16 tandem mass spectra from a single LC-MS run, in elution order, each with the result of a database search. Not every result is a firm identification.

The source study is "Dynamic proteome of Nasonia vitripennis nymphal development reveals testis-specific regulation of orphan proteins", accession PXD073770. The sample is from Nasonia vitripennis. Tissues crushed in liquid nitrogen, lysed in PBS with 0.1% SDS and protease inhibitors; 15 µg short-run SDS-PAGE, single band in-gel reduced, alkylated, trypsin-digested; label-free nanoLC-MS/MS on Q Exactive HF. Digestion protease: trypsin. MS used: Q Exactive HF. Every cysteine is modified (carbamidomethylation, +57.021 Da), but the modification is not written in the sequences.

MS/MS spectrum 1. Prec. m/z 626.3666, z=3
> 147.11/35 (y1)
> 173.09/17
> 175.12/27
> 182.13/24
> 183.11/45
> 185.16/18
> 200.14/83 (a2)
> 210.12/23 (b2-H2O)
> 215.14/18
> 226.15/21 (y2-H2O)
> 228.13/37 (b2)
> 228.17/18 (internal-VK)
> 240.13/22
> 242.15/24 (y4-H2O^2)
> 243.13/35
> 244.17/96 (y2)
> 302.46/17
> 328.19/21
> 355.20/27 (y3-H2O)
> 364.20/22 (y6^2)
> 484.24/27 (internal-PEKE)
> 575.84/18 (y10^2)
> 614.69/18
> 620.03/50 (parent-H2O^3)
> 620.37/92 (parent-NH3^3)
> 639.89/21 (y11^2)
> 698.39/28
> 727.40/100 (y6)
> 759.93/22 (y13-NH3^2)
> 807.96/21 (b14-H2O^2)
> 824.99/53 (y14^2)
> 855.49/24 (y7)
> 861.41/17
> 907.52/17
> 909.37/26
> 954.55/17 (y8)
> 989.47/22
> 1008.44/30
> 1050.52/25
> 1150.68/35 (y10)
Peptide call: QVIQEKPVVKPEKEPK as its M+1 isotope
Estimated confidence: 0.90
Formula: C85H146N22O25
Explained intensity: 67%
Residues whose order the peaks leave open: Q1-V2, I3-E5, P7-V8, P11-E14

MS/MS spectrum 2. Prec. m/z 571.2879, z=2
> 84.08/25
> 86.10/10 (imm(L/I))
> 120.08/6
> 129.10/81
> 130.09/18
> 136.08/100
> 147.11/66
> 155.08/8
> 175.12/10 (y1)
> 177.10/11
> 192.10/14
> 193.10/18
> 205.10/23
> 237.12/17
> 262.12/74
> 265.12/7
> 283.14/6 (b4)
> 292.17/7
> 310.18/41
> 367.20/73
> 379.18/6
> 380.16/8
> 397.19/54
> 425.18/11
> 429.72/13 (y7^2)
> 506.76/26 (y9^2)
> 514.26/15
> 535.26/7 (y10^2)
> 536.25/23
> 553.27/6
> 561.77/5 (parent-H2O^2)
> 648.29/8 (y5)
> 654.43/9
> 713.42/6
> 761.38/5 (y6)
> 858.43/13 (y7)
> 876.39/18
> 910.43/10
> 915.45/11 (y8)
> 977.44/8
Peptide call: AGPGPIESQER as its M+1 isotope
Estimated confidence: 0.90
Formula: C47H77N15O18
Explained intensity: 13%
Organism: Nasonia vitripennis
Residues whose order the peaks leave open: E7-E10

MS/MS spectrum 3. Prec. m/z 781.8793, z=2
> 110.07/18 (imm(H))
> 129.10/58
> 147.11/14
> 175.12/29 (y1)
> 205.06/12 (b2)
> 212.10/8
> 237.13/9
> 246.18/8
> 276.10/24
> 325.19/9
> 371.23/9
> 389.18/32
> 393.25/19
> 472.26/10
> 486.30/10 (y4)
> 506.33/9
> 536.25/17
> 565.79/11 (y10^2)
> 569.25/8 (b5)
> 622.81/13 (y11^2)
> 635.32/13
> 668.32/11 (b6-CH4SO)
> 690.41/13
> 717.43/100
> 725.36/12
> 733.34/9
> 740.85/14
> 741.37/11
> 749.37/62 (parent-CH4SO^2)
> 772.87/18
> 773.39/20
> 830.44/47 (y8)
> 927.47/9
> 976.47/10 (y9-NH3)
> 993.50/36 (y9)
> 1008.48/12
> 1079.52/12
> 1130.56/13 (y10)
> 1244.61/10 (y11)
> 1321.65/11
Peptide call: GM(+15.99)INHYGGETPTLR as its M+1 isotope
Estimated confidence: 0.99
Formula: C66H104N20O22S
Explained intensity: 38%
Residues whose order the peaks leave open: G1-M2, G7-T10, P11-L13

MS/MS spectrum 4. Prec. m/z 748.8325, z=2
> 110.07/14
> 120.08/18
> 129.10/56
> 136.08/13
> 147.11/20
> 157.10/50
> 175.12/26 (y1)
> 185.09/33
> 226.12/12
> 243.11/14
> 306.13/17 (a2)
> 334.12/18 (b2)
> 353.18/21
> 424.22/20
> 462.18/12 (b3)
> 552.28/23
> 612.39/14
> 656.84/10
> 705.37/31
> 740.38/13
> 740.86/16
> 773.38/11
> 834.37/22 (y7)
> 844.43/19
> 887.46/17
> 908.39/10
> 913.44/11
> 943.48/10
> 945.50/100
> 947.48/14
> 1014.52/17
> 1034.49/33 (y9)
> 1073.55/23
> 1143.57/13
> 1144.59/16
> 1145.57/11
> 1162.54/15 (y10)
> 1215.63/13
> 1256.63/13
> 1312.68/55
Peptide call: M(+15.99)WQSLQDTNSNR as its M+1 isotope
Estimated confidence: 0.50
Alternative assignments: MW(+15.99)QSLQDTNSNR as its M+1 isotope 0.10; something unlisted 0.40

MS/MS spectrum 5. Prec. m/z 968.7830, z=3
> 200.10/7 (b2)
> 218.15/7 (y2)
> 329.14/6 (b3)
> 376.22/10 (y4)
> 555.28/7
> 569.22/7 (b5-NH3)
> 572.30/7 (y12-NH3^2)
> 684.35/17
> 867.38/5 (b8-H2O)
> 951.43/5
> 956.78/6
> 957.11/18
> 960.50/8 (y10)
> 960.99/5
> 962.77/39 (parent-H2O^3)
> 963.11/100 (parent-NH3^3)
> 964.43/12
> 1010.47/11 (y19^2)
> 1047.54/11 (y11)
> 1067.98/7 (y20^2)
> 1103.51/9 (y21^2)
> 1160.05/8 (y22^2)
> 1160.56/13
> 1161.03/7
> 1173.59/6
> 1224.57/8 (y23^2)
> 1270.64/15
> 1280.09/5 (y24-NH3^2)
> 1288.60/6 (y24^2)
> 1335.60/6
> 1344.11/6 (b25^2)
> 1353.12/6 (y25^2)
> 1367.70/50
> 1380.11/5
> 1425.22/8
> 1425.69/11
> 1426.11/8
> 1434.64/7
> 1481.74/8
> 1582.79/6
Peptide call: QAEQELADAHEQLNELSAQNASISAAK with a potassium ion in place of a proton (+37.956 Da) (unlocalised)
Estimated confidence: 0.40
Alternative assignments: something unlisted 0.60

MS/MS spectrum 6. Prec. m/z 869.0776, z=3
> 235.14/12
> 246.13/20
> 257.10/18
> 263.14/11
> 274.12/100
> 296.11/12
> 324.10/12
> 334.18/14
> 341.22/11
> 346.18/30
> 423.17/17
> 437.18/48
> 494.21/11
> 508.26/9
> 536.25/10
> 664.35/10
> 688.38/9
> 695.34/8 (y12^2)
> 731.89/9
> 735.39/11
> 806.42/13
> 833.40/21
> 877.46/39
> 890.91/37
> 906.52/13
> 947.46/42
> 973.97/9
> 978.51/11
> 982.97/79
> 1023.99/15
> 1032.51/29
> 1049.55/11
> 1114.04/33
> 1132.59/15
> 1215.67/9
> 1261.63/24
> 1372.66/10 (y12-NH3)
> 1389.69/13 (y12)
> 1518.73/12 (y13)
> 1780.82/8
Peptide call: DSIVSDKPDQEDDKITPEDSLEK as its M+2 isotope
Estimated confidence: 0.35
Alternative assignments: PRHQGVMVGMGQKDSYVGDEAQSK as its M+1 isotope 0.15; something unlisted 0.50

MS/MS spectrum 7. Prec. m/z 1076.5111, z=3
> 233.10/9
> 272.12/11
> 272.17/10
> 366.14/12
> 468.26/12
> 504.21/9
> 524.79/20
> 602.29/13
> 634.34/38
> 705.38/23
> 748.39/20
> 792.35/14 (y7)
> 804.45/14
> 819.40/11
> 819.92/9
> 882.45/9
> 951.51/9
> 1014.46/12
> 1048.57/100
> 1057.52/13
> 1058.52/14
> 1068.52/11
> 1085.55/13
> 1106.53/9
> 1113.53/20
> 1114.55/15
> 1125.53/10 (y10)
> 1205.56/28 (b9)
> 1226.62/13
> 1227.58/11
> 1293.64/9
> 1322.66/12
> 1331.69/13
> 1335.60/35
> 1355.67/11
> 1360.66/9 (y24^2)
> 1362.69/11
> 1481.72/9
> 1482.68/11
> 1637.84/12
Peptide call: WYRDENEIVPEEGKIEISFVPETCASK as its M+2 isotope
Estimated confidence: 0.60
Alternative assignments: something unlisted 0.40

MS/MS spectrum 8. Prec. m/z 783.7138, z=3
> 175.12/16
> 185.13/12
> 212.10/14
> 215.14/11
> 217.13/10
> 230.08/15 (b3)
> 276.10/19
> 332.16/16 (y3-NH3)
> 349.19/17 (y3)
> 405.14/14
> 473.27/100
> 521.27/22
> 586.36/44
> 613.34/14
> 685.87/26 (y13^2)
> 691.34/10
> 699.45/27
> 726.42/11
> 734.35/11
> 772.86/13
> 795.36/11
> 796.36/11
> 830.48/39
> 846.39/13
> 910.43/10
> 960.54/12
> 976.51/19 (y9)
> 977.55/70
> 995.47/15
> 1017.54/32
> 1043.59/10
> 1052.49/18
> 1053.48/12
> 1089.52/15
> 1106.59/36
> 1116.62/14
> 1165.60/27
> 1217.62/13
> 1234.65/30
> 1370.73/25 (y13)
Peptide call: DGGYN(+0.98)NNNKPPSLSDQLLAAMK as its M+1 isotope
Estimated confidence: 0.15
Alternative assignments: DGGYNNN(+0.98)NKPPSLSDQLLAAMK as its M+1 isotope 0.15; DGGYNN(+0.98)NNKPPSLSDQLLAAMK as its M+1 isotope 0.15; DGGYNNNN(+0.98)KPPSLSDQLLAAMK as its M+1 isotope 0.10; something unlisted 0.45

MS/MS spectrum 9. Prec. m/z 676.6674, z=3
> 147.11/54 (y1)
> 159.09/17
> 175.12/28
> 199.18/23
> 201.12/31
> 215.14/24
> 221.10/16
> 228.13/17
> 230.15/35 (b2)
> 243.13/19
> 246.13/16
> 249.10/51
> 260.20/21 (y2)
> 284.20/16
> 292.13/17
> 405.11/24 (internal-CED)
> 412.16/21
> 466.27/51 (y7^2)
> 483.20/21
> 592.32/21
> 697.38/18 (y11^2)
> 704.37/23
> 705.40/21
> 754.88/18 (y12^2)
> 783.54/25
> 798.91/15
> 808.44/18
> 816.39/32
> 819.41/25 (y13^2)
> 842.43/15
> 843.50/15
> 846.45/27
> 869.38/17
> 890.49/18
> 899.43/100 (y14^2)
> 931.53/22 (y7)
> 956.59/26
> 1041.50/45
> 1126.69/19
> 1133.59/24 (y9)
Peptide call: TKCEDFISDLRECLLK as its M+1 isotope
Estimated confidence: 0.99
Formula: C86H143N23O29S2
Explained intensity: 37%
Residues whose order the peaks leave open: T1-K2, F6-I7, S8-D9, L10-L14

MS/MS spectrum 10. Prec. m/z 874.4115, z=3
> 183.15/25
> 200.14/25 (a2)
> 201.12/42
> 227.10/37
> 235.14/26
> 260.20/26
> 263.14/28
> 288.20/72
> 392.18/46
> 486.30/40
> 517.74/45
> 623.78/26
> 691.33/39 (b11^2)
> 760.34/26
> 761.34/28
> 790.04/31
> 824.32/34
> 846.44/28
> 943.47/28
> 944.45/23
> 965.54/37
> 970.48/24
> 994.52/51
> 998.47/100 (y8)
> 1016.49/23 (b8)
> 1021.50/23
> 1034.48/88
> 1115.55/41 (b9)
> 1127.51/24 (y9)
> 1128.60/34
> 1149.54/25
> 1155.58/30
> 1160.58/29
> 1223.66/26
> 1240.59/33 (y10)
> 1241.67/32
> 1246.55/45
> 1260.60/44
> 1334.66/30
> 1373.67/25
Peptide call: NIDHEFFLVHELEPNTSYNFR
Estimated confidence: 0.85
Alternative assignments: something unlisted 0.15
Formula: C120H169N31O36
Mass error: -8.4 ppm
Explained intensity: 20%
Residues whose order the peaks leave open: N1-L8, H10-E11, P14-R21

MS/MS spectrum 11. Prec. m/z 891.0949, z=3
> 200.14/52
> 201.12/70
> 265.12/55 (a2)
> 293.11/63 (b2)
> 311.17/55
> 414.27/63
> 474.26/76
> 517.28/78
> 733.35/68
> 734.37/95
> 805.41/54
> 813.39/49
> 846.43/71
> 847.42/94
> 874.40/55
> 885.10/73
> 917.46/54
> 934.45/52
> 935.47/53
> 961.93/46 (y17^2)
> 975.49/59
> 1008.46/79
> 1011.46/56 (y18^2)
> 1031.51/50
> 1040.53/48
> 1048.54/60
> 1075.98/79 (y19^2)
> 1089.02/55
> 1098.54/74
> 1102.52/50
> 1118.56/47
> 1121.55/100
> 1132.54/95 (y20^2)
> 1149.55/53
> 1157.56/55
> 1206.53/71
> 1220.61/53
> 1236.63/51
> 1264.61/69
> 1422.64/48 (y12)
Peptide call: EYIIEVNDSALSLMGDSQEEDRR as its M+2 isotope
Estimated confidence: 0.90
Formula: C110H177N31O44S
Explained intensity: 18%
Organism: Nasonia vitripennis
Residues whose order the peaks leave open: E1-Y2, N7-L11, S12-R23

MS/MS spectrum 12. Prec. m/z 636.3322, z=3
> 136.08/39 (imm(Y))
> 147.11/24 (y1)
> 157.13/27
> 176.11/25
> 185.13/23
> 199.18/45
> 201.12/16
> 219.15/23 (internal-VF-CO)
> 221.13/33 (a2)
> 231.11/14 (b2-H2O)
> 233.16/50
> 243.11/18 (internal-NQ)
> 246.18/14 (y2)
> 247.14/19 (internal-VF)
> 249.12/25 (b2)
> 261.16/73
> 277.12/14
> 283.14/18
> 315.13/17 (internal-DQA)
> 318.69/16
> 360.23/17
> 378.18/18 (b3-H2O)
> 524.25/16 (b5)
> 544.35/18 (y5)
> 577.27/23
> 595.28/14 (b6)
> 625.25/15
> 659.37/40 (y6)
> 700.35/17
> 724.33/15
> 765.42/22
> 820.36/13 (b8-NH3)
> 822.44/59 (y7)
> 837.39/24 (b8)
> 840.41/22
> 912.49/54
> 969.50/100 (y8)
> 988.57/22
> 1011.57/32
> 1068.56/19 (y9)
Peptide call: FTFAGANQVFYDQAVVK as its M+2 isotope
Estimated confidence: 0.90
Formula: C90H129N21O25
Explained intensity: 50%
Organism: Nasonia vitripennis
Residues whose order the peaks leave open: F1-T2, F3-G5, N7-Q8, Q13-V15

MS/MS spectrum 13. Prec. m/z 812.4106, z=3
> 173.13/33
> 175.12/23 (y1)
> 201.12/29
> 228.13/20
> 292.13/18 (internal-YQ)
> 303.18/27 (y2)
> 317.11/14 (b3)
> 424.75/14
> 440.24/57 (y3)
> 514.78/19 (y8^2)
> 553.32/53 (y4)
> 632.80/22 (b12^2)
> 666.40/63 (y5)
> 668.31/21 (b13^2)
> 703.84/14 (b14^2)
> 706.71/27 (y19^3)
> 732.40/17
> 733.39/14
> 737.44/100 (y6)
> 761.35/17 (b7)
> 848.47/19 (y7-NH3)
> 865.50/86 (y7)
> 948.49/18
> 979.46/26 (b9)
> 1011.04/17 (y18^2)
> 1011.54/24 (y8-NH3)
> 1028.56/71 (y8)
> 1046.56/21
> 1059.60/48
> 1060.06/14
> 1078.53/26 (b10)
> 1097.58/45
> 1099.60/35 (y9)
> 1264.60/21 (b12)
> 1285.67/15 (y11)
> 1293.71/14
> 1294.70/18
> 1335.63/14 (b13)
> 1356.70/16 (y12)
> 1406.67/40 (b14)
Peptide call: SDNPPHIFAVADAAYQALLHQR as its M+1 isotope
Estimated confidence: 0.99
Formula: C109H164N32O32
Explained intensity: 74%
Residues whose order the peaks leave open: S1-N3, P5-I7, F8-A9

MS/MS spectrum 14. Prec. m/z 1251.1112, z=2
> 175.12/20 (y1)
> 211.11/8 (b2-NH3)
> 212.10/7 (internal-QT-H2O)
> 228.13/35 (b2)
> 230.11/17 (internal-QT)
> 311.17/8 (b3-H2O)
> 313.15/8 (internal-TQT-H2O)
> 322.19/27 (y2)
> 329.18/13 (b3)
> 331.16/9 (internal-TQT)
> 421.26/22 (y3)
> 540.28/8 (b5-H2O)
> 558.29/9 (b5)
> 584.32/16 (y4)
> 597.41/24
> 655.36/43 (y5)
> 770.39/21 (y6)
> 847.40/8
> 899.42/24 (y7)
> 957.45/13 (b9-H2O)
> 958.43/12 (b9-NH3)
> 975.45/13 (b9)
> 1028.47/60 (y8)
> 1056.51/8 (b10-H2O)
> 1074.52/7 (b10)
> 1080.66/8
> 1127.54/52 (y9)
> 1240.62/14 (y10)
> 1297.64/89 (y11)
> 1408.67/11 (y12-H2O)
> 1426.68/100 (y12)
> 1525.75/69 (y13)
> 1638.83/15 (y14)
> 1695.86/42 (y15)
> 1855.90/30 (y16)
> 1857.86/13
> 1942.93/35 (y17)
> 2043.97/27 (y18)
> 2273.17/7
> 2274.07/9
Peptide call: VQTQTSCGLVEGLVEEDAYVFR as its M+1 isotope
Estimated confidence: 0.99
Formula: C108H170N28O38S
Explained intensity: 93%
Organism: Nasonia vitripennis
Residues whose order the peaks leave open: V1-Q2

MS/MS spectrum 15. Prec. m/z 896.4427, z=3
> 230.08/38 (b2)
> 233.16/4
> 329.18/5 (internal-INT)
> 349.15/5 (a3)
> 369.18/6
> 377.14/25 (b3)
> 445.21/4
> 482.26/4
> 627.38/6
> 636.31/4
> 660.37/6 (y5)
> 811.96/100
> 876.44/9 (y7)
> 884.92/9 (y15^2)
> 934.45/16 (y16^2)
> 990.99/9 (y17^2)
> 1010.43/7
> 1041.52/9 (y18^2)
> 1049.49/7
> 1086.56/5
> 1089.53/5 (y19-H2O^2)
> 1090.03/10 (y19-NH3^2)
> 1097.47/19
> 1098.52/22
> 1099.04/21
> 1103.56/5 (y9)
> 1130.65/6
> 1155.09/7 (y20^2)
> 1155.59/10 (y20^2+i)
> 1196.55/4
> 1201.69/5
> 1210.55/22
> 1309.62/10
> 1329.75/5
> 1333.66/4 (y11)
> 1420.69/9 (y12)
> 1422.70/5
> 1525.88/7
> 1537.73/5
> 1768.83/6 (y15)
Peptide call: DNFINTIVSNFSTENITDEVREK as its M+2 isotope
Estimated confidence: 0.95
Alternative assignments: DNFIN(+0.98)TIVSNFSTENITDEVREK as its M+1 isotope 0.05
Formula: C115H181N31O43
Explained intensity: 40%
Residues whose order the peaks leave open: D1-N2, I4-N5, S9-F11, T13-E14, N15-I16, T17-D18, E19-K23

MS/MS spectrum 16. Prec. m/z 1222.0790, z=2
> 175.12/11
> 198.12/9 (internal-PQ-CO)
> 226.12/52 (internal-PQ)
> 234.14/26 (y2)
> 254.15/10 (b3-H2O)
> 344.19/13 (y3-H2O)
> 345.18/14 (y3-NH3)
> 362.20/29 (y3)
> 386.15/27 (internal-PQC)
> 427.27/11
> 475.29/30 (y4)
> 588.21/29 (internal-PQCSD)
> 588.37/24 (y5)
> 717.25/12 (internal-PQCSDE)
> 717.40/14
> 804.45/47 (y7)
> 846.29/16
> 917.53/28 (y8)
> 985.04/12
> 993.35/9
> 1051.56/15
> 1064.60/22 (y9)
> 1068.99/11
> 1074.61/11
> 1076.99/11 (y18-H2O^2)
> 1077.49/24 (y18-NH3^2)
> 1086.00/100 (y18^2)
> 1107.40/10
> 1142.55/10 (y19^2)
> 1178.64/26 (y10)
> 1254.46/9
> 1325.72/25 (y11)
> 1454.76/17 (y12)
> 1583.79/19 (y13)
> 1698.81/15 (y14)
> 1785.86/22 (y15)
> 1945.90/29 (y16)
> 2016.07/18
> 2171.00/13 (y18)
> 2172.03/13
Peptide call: ASIPQCSDEEFNFLSELLQSK as its M+1 isotope
Estimated confidence: 0.99
Formula: C106H164N26O38S
Explained intensity: 81%
Residues whose order the peaks leave open: A1-S2, P4-Q5, S15-E16, S20-K21